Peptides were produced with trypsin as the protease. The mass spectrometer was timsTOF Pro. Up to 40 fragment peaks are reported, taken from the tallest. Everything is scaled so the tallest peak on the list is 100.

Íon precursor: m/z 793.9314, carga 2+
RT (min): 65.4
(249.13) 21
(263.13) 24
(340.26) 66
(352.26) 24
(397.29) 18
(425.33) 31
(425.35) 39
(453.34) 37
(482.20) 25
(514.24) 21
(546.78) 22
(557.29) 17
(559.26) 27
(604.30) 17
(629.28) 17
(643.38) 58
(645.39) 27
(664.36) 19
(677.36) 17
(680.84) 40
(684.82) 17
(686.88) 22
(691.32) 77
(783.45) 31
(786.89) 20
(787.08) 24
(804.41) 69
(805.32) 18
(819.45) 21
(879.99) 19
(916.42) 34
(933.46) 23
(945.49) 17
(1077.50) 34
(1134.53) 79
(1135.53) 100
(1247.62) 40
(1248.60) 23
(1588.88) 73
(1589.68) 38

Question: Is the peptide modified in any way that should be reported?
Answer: No, there is none to report.

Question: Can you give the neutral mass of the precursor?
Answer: It comes to 1585.848 Da, via (m/z − 1.00728) × 2.

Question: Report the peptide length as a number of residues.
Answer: Residues: 15.

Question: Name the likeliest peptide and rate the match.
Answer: LIILGGSEISENDVK (99%)

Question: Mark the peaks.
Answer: 340.26 is b3 | 425.35 is a4 | 453.34 is b4 | 559.26 is y11-17^2+ | 604.30 is y5 | 680.84 is y13^2+ | 691.32 is y6 | 783.45 is b8 | 804.41 is y7 | 916.42 is y8-17 | 933.46 is y8 | 1077.50 is y10 | 1134.53 is y11 | 1135.53 is y11 13C | 1247.62 is y12

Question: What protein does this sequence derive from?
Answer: DNA-binding transcriptional response regulator, NtrC family, contains REC, AAA-type ATPase, and a Fis-type DNA-binding domains (SAMN05444388_102628, A0A1M5JPQ4), residues 368 to 382.

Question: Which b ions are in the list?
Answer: b3, b4 and b8.